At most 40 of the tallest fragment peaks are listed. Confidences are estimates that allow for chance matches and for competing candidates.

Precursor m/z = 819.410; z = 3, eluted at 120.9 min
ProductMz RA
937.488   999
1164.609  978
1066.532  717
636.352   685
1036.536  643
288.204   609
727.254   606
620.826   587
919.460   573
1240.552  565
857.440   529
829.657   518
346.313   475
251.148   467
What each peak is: y5 at 636.35, y8-18 at 919.46, y8 at 937.49, y9 at 1036.54, y10 at 1164.61
Sequence: GAGSLELYLDC[+57.0215]IQVDSVHNLPR (low, 60%) / something else (low, 40%)

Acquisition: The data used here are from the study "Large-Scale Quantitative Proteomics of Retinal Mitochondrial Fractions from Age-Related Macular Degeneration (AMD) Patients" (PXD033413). Organism(s): Homo sapiens. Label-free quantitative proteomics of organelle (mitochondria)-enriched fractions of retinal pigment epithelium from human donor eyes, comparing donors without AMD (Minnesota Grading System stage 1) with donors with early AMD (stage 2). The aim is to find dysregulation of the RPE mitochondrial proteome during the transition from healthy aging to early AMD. Experimental condition: material: retinal pigment epithelium, organelle-enriched fraction; clinical group: no AMD (Minnesota Grading System stage 1). Digestion: trypsin. MS instrument: Orbitrap Fusion Lumos.